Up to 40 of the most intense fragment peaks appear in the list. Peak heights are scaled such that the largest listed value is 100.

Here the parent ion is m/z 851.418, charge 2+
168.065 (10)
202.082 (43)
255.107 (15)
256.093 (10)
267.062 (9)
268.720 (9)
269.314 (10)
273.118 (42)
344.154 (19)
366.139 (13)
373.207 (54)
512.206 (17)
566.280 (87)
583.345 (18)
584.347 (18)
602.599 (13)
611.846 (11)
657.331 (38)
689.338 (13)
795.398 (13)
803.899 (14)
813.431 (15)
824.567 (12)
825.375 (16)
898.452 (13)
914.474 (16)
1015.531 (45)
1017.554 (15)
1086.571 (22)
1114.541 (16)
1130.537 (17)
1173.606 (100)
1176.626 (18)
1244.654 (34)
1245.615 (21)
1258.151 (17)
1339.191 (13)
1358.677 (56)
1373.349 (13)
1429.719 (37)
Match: NSAANASATTTEPLPEK
P(correct): 0.99
Alternative assignments: -
Chemical formula: C70H116N20O29; Neutral mass: 1700.821 Da; Order not fixed by the main ion series: N1-S2, T11-E12, P13-L14, P15-K17
Fragment matches: 373.207 y3+; 583.345 y5+; 813.431 y7+; 914.474 y8+; 1015.531 y9+; 1086.571 y10+; 1173.606 y11+; 1244.654 y12+; 1358.677 y13+; 1429.719 y14+; 202.082 b2+; 273.118 b3+; 344.154 b4+; 255.107 b3-H2O+; 256.093 b3-NH3+; 512.206 b6-NH3+

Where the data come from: Sampled organism(s): Homo sapiens. Sample details: strain: NB4; material: cells; medium: RPMI-1640; method: label-free nanoLC-MS/MS, Q Exactive, Top10 HCD. Fragmentation mode: HCD.